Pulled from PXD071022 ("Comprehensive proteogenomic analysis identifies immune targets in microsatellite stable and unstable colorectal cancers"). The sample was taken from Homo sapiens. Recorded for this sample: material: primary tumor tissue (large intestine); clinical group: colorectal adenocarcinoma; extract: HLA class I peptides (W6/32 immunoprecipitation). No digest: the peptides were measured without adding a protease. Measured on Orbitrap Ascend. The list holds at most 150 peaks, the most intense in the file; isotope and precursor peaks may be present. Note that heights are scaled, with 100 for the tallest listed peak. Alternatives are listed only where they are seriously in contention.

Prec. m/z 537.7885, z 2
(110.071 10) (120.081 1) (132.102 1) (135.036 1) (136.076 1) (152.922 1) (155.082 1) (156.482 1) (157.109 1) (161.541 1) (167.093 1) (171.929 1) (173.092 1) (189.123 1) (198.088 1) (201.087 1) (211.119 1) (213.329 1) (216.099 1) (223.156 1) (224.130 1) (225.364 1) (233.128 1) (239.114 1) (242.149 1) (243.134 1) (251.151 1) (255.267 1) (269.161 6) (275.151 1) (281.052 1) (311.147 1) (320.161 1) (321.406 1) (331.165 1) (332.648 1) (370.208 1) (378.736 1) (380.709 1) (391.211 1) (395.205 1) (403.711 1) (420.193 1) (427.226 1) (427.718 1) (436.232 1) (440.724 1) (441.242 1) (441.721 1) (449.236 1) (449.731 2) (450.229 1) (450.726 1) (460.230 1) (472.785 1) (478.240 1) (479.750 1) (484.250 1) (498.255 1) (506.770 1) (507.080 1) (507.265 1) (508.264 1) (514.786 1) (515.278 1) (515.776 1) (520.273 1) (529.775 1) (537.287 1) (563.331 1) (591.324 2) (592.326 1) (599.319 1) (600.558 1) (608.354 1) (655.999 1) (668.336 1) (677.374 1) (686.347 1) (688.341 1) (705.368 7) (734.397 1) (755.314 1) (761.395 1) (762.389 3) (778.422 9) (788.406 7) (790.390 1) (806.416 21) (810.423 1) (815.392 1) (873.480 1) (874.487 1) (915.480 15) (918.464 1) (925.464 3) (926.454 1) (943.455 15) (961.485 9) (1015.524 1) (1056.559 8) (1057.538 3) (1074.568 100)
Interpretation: RYASINTHL - high, 90%
PTMs: none
Molecular formula: C47H75N15O14
Explained intensity: 67%
Order not fixed by the main ion series: Y2-A3
Identified fragments: 110.071: imm. H | 132.102: y1 | 136.076: imm. Y | 251.151: y2-H2O | 269.161: y2 | 370.208: y3 | 391.211: b3 | 403.711: b7++ | 460.230: b4-H2O | 478.240: b4 | 484.250: y4 | 563.331: a5 | 591.324: b5 | 592.326: b5 M+1 | 677.374: a6 | 688.341: b6-NH3 | 705.368: b6 | 778.422: a7 | 788.406: b7-H2O | 806.416: b7 | 918.464: y8 | 925.464: b8-H2O | 926.454: b8-NH3 | 1074.568: prec